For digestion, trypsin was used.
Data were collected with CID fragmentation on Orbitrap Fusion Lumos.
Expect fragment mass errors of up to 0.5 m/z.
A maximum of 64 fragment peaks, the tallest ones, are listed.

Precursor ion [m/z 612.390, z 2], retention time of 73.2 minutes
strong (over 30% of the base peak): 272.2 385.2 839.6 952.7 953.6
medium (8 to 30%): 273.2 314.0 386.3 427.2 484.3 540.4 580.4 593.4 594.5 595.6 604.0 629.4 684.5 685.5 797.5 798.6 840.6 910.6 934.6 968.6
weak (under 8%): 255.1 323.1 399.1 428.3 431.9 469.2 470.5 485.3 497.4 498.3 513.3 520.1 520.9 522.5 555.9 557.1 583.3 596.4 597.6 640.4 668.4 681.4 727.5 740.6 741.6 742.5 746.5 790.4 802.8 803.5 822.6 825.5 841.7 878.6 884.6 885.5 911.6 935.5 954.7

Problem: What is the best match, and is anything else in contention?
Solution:
1) SLLLLAEVLPR - almost certain, 99%

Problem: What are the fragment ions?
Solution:
272.2 → y2
385.2 → y3
386.3 → y3 isotope
427.2 → b4
428.3 → b4 isotope
484.3 → y4
485.3 → y4 isotope
540.4 → b5
593.4 → b6-H2O
684.5 → y6
740.6 → b7
797.5 → y7
839.6 → b8
840.6 → b8 isotope
910.6 → y8
911.6 → y8 isotope
934.6 → b9-H2O
935.5 → b9-H2O isotope
952.7 → b9
953.6 → b9 isotope

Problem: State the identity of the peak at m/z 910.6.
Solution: The ion y8 accounts for m/z 910.6: the last 8 residues (LLAEVLPR), charge 1+.